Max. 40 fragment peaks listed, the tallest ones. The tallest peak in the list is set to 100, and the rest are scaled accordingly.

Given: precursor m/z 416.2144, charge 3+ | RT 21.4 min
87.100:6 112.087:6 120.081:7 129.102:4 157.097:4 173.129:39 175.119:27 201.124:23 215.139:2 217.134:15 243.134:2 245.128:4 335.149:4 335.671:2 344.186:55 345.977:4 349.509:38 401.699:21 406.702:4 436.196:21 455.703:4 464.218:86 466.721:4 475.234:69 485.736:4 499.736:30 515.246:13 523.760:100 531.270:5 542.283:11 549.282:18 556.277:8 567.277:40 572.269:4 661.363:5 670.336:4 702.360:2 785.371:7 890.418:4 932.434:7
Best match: ISPFDNQNRR
Certainty: 0.99
Modifications: none; Formula: C52H83N19O17; Theoretical neutral mass: 1245.6214 Da; Error: -0.0 ppm; Explained intensity: 67%; Backbone bonds with an ion: 6 of 9; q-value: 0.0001; Source protein: Peptide chain release factor 2 (prfB, Q0RR11); Residues: 201-210; Order not shown by the fragments: N6-R9
Marked peaks: 175.119 (y1+), 344.186 (y5++), 401.699 (y6++), 475.234 (y7++), 523.760 (y8++), 349.509 (y8+++), 567.277 (y9++), 201.124 (b2+), 670.336 (y5-NH3+), 335.671 (y5-NH3++), 785.371 (y6-NH3+), 932.434 (y7-NH3+), 466.721 (y7-NH3++), 515.246 (y8-NH3++), 173.129 (a2+), 217.134 (internal PF-CO), 245.128 (internal PF), 112.087 (R-NH3 immonium), 120.081 (F immonium)

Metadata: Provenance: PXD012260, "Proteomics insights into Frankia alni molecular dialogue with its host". The specimen is from Frankia alni ACN14a. The proteins underwent trypsin digestion. Note that the instrument was Q Exactive.